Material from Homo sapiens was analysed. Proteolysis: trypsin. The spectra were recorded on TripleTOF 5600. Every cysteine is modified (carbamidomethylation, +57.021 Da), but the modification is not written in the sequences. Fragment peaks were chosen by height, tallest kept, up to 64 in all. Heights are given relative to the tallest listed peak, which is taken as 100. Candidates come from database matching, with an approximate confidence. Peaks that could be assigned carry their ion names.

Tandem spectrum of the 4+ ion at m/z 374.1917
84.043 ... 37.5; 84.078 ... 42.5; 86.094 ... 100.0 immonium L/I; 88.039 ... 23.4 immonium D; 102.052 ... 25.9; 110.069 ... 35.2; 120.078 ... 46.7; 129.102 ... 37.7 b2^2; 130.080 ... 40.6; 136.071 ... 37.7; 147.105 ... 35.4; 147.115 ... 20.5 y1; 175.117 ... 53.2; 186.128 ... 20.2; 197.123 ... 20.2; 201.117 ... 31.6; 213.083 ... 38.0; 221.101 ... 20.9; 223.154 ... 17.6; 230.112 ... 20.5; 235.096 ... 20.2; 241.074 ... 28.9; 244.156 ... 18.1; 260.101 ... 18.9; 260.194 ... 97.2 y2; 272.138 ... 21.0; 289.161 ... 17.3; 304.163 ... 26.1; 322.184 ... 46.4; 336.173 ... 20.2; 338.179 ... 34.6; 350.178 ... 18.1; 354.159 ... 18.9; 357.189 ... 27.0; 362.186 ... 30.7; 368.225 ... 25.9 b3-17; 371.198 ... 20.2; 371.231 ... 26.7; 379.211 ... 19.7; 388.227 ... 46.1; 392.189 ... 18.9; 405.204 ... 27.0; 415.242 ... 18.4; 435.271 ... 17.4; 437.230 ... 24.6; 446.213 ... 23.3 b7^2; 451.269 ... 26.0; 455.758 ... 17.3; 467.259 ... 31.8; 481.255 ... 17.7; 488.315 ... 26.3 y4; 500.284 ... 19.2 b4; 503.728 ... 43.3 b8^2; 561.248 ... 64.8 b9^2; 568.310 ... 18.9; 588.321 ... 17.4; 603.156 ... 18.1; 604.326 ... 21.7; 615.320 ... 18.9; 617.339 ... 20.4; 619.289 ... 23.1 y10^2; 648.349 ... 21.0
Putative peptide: KKQDFDEDDILK (very high)
Modified residues: none | Calculated monoisotopic mass: 1492.7409 Da | Intensity explained: 28% | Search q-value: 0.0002 | Source protein: Eukaryotic translation initiation factor 5B (EIF5B, O60841) | Protein positions: 49-60 | Species: Homo sapiens | Order not fixed by the main ion series: Q3-D4, F5-E7